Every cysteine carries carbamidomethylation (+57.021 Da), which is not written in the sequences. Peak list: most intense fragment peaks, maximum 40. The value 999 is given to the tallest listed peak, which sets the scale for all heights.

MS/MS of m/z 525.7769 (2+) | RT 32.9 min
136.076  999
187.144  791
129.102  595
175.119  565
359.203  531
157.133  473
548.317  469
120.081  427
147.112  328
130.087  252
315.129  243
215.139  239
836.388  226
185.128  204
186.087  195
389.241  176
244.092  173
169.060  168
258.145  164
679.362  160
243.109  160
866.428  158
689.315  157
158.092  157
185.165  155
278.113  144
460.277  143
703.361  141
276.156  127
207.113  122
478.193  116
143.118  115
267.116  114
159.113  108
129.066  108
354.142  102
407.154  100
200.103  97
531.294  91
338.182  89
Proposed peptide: LAYNEALEK
Probability: 99%
PTMs: none | Intensity explained: 43% | Backbone bonds with an ion: 6 of 8 | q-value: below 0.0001 | Protein's organism: Proteus mirabilis
Explained peaks: y1-H2O at 129.102, y1-NH3 at 130.087, Imm-Y at 136.076, y1 at 147.112, a2 at 157.133, b2 at 185.128, y2-H2O at 258.145, y2 at 276.156, int(NEA) at 315.129, y3 at 389.241, int(YNE) at 407.154, y4 at 460.277, int(AYNE) at 478.193, y6 at 703.361, y7 at 866.428

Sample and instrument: Species listed for the study: Candida albicans and Proteus mirabilis HI4320. Recorded for this sample: strain: HI4320; medium: KBM cell culture medium; treatment: none (unconditioned medium); time: 5 h. enzyme=trypsin. Analysis was carried out on Q Exactive HF.